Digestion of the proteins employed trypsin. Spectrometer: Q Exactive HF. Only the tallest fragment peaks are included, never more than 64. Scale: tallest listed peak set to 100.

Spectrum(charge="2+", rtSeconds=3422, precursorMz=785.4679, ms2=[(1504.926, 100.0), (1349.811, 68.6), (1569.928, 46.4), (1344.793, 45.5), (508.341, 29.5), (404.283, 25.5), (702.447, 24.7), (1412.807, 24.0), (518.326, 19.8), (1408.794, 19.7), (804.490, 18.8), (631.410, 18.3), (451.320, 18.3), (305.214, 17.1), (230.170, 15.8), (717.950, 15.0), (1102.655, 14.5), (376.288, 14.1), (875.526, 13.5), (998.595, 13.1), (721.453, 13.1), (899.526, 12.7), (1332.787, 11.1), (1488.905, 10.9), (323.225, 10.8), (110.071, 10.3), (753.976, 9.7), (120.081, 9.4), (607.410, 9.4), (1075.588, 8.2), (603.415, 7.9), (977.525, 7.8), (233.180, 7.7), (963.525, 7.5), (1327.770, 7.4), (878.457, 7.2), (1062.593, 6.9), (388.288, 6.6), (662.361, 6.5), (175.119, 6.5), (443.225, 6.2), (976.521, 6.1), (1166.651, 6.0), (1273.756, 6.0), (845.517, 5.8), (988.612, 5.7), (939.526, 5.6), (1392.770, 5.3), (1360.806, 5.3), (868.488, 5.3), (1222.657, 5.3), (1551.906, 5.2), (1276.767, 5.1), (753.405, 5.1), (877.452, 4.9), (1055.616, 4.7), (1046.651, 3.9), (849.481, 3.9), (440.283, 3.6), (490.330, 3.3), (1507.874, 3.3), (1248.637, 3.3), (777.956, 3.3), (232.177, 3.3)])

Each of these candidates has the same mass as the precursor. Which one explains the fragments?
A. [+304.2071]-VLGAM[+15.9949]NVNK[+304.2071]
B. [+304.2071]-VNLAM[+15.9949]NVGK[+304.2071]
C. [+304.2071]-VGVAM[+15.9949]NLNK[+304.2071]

B

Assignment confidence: near certain
Ions assigned:
305.21 cleaved tag
376.29 a1
404.28 b1
451.32 y1
490.33 a2
508.34 y2
518.33 b2
603.42 a3
607.41 y3
631.41 b3
702.45 b4
721.45 y4
804.49 y5-CH4SO
849.48 b5
868.49 y5
875.53 y6-CH4SO
899.53 b6-CH4SO
939.53 y6
963.53 b6
988.61 y7-CH4SO
998.60 b7-CH4SO
1055.62 b8-CH4SO
1062.59 b7
1102.66 y8-CH4SO
1166.65 y8
1569.93 parent